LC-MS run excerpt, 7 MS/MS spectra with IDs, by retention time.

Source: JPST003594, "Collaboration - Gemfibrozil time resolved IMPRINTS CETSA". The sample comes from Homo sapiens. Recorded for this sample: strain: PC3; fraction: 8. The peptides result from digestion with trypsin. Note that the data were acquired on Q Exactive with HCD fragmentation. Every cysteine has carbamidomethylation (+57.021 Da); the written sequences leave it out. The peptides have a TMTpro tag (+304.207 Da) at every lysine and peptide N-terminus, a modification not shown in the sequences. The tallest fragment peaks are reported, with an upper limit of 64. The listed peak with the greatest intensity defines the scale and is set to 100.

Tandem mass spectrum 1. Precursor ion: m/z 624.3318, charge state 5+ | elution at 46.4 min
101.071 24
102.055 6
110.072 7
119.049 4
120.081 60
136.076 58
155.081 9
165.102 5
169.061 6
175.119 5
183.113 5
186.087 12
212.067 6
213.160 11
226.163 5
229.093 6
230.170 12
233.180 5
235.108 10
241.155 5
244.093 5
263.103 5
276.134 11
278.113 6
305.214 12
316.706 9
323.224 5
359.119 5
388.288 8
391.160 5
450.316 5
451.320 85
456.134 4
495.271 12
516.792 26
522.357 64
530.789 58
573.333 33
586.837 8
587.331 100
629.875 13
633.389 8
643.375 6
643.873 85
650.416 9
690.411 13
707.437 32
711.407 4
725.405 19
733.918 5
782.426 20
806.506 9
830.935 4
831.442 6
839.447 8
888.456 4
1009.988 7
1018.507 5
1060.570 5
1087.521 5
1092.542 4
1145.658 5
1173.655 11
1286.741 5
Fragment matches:
101.071	imm(Q)
102.055	imm(E)
120.081	imm(F)
136.076	imm(Y)
186.087	internal NA
226.163	y1^2+
229.093	internal NN
235.108	internal DF-28
244.093	internal EN
263.103	internal DF
276.134	internal FQ
278.113	internal YN
305.214	tag ion
359.119	internal NED
391.160	internal DFQ
451.320	y1
495.271	b6^2+
522.357	y2
530.789	b7^2+
587.331	b8^2+
633.389	y3-17
643.873	b9^2+
650.416	y3
690.411	y4-17
707.437	y4
725.405	b10^2+
782.426	b11^2+
806.506	y5
830.935	b12-17^2+
831.442	b12-17^2+ iso1
839.447	b12^2+
1009.988	b15-17^2+
1018.507	b15^2+
1060.570	b7
1145.658	a8
1173.655	b8
1286.741	b9
Best match: TSRPENAIIYNNNEDFQVGQAK selected as M+1 [firm, 99%]
Elemental formula: C123[13C]14H216N34[15N]4O44

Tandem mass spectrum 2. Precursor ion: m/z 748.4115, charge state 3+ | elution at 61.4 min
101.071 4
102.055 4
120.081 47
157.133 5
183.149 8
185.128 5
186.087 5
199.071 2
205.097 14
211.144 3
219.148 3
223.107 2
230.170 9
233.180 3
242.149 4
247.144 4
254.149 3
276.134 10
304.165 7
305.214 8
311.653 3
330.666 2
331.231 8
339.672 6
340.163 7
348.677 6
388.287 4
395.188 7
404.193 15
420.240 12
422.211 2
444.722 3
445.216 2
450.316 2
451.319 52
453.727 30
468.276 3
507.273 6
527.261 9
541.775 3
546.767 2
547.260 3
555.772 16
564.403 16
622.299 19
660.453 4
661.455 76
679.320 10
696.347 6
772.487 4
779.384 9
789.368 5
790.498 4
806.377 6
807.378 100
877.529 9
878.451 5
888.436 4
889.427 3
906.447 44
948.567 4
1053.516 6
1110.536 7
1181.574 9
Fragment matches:
101.071	imm(Q)
102.055	imm(E)
120.081	imm(F)
157.133	internal AL-28
183.149	internal PL-28
185.128	internal AL
186.087	internal GQ
205.097	internal FG
211.144	internal PL
219.148	internal VF-28
242.149	internal GAL
247.144	internal VF
276.134	internal FGA
304.165	internal VFG
305.214	tag ion
331.231	y3^2+
420.240	b1
451.319	y1
507.273	b2
564.403	y2
622.299	b3
661.455	y3
679.320	b4
772.487	y4-18
779.384	a5
789.368	b5-18
790.498	y4
807.378	b5
877.529	y5
878.451	a6
888.436	b6-18
889.427	b6-17
906.447	b6
948.567	y6
1053.516	b7
1110.536	b8
1181.574	b9
Best match: DSDGQVFGALASEPLK selected as M+1 [firm, 99%]
Elemental formula: C87[13C]14H162N20[15N]4O32

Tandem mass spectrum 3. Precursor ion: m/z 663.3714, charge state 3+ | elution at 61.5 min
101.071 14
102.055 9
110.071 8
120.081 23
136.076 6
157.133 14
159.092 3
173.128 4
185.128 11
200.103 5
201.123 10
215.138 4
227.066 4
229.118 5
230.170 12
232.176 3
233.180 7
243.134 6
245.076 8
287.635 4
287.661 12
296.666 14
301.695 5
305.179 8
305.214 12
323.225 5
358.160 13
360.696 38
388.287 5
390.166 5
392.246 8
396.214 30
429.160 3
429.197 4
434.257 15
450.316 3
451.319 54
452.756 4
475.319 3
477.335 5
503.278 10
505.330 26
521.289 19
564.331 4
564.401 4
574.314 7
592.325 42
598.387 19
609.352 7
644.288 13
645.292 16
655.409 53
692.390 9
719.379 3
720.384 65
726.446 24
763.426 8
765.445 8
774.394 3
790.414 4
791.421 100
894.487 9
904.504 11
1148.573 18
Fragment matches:
101.071	imm(Q)
102.055	imm(E)
120.081	imm(F)
157.133	internal AI-28
185.128	internal AI
200.103	internal AQ
201.123	internal DL-28
215.138	internal IE-28
227.066	internal ED-18
229.118	internal DL
243.134	internal IE
245.076	internal ED
305.214	tag ion
358.160	internal IED
429.197	internal AIED
434.257	b1
451.319	y1
503.278	b2-18
521.289	b2
564.331	a3
574.314	b3-18
592.325	b3
598.387	y2
655.409	y3
692.390	a4
720.384	b4
726.446	y4
763.426	a5
774.394	b5-17
791.421	b5
904.504	b6
1148.573	b8
Best match: ESAQAIEDLAGFK selected as M+1 [firm, 99%]
Elemental formula: C76[13C]14H145N17[15N]4O28

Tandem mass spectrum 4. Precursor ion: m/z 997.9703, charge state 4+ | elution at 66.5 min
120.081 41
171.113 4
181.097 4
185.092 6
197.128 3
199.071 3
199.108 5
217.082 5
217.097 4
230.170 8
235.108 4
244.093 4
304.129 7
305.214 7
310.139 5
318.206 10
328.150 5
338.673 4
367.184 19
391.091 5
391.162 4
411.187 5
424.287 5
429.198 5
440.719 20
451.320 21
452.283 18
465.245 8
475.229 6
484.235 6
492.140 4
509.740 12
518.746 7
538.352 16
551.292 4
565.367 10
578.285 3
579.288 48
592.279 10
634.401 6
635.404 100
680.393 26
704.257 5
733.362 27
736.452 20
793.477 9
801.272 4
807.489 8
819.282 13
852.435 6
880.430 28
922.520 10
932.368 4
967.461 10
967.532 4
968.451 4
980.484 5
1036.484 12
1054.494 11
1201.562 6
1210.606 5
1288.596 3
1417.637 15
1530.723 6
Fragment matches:
120.081	imm(F)
171.113	internal TP-28
181.097	internal TP-18
185.092	internal PS
199.071	internal SE-18
199.108	internal TP
217.082	internal SE
217.097	internal FS-18
235.108	internal FS
244.093	internal NE
305.214	tag ion
310.139	internal PTE-18
318.206	y3^2+
328.150	internal PTE
391.091	internal CDD
429.198	internal TPTE
451.320	y1
465.245	b1
492.140	internal TCDD
538.352	y2
551.292	a2
579.288	b2
635.404	y3
704.257	internal PTETCD
733.362	b4
736.452	y4
807.489	y5
852.435	a5
880.430	b5
967.461	b6
1036.484	b7-18
1054.494	b7
1201.562	b8
1210.606	y8
1288.596	b9
1417.637	b10
1530.723	b11
Best match: CNPGFSSFSEIITTPTETCDDINECATPSK selected as M+2 [firm, 99%]
Elemental formula: C156[13C]14H266N38[15N]4O61S3

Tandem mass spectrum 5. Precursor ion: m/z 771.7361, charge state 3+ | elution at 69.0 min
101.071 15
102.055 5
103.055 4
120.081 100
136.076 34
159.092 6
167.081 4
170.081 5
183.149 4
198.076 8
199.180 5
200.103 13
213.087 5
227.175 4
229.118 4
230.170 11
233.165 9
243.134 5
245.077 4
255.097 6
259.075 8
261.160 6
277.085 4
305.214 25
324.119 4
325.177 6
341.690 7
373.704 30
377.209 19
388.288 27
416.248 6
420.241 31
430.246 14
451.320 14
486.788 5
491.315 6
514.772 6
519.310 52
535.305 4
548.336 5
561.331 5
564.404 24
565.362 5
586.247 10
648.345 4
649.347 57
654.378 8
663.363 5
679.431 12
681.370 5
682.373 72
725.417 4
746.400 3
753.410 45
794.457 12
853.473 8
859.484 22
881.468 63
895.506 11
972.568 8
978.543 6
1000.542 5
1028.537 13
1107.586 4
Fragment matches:
101.071	imm(Q)
102.055	imm(E)
120.081	imm(F)
136.076	imm(Y)
200.103	internal AQ
233.165	internal FL-28
243.134	internal LE
259.075	internal EM(ox)-18
261.160	internal FL
277.085	internal EM(ox)
305.214	tag ion
420.241	b1
491.315	a2
519.310	b2
548.336	internal DK
564.404	y2
654.378	a3
663.363	internal DDK
679.431	y3
682.373	b3
725.417	a4
753.410	b4
794.457	y4
853.473	a5
881.468	b5
895.506	y5
978.543	y6-64
1000.542	a6
1028.537	b6
1107.586	y7-64
Best match: DVYAQFLEM(ox)TDDKL selected as M+1 [firm, 99%]
Elemental formula: C91[13C]14H164N18[15N]4O33S

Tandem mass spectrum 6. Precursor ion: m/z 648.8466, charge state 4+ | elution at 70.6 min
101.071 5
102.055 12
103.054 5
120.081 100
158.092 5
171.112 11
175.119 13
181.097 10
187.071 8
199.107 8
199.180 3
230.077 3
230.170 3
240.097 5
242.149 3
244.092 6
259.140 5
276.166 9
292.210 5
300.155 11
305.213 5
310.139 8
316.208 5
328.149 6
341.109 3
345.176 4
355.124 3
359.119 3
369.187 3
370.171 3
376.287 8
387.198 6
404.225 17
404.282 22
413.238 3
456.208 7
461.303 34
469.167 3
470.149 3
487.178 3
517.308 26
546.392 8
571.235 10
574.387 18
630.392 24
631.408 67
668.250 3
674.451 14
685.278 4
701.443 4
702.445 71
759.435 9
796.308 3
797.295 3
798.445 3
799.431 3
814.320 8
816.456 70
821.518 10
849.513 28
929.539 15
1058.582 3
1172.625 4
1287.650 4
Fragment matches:
101.071	imm(Q)
102.055	imm(E)
120.081	imm(F)
158.092	y1-17
171.112	internal GI
175.119	y1
181.097	internal PT-18
187.071	internal GE
199.107	internal PT
230.077	internal DN
242.149	internal LQ
244.092	internal QD
259.140	y2-17
276.166	y2
300.155	internal EIG
305.213	tag ion
310.139	internal PTE-18
328.149	internal PTE
341.109	internal DNE-18
359.119	internal DNE
376.287	a1
387.198	y3-17
404.225	y3
404.282	b1
413.238	internal IGEL
456.208	internal PTEQ
461.303	b2
487.178	internal EQDN
517.308	y4
546.392	a3
571.235	internal PTEQD
574.387	b3
630.392	y5
631.408	b4
674.451	a5
685.278	internal PTEQDN
702.445	b5
759.435	y6
798.445	y7-18
799.431	y7-17
816.456	y7
821.518	a6
849.513	b6
929.539	y8
1058.582	y9
1172.625	y10
1287.650	y11
Best match: VGIGAFPTEQDNEIGELLQTR selected as M+1 [firm, 99%]
Elemental formula: C107[13C]7H184N28[15N]2O38

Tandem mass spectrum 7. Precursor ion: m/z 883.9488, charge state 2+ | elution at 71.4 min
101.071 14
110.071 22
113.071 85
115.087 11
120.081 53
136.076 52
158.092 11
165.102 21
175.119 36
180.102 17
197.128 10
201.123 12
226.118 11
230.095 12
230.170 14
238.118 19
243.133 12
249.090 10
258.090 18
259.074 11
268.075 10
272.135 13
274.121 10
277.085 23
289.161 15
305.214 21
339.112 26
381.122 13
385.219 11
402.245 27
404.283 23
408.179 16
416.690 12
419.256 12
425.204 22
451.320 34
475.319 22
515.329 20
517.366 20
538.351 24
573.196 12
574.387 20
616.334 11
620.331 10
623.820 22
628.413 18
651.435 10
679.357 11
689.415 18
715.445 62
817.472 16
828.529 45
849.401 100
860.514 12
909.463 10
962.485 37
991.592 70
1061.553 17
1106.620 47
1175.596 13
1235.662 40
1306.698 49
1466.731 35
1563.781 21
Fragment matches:
243.133	y2-18
305.214	tag ion
408.179	y3
419.256	b1
620.331	b3
849.401	b5
962.485	b6
1061.553	b7
1175.596	b8
Best match: NNSNDIVNAIM(ox)EL [good, 90%]
Elemental formula: C67[13C]7H124N18[15N]2O27S | Error: -0.6 ppm